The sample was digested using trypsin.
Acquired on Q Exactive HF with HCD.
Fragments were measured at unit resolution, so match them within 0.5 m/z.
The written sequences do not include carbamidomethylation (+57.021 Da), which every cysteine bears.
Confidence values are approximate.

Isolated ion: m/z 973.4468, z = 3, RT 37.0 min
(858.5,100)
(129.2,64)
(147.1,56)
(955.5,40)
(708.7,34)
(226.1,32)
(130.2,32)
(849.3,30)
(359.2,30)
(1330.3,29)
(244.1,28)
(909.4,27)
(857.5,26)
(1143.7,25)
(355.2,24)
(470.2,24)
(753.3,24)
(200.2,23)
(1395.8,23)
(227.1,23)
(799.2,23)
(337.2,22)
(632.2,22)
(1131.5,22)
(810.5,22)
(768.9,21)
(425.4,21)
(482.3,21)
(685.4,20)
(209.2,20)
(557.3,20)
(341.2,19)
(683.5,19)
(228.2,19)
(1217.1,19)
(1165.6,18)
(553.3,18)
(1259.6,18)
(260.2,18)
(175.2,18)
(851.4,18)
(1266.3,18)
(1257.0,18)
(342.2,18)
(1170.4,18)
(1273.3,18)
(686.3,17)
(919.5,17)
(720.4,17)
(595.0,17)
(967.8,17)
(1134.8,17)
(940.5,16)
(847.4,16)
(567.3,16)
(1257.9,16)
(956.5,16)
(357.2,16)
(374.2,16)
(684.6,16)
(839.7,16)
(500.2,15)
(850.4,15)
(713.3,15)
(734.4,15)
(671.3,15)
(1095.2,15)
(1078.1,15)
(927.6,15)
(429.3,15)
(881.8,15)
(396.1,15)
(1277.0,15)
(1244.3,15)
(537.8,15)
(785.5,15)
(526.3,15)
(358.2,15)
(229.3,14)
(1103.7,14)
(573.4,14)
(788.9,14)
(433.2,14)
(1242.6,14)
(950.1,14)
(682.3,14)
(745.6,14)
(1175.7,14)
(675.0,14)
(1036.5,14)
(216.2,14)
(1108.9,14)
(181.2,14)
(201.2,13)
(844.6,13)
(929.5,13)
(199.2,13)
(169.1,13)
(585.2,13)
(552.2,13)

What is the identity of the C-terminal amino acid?
That is lysine (K).

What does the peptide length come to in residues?
Residue count: 25.

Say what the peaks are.
mz,ion
129.2,y1-H2O+
147.1,y1+
226.1,b2+
260.2,y2+
337.2,b3-H2O+
355.2,b3+
357.2,b6++ or y3-NH3+
374.2,y3+
470.2,b4+
557.3,y5-NH3+
567.3,b5-NH3+
685.4,y6-H2O+ or a6+
713.3,b6+
753.3,y13++
849.3,b22+++
940.5,b8+
1103.7,y19++
1170.4,b10+
1273.3,b22++
1330.3,b23++
1395.8,y24++

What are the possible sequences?
KPEDNENLDDKDDDTTRVDESLNIK, fairly high

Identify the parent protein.
AT-rich interactive domain-containing protein 4B (ARID4B, Q4LE39), residues 493 to 517.

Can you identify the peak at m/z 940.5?
m/z 940.5 represents b8+, namely the first 8 residues (KPEDNENL), charge 1+.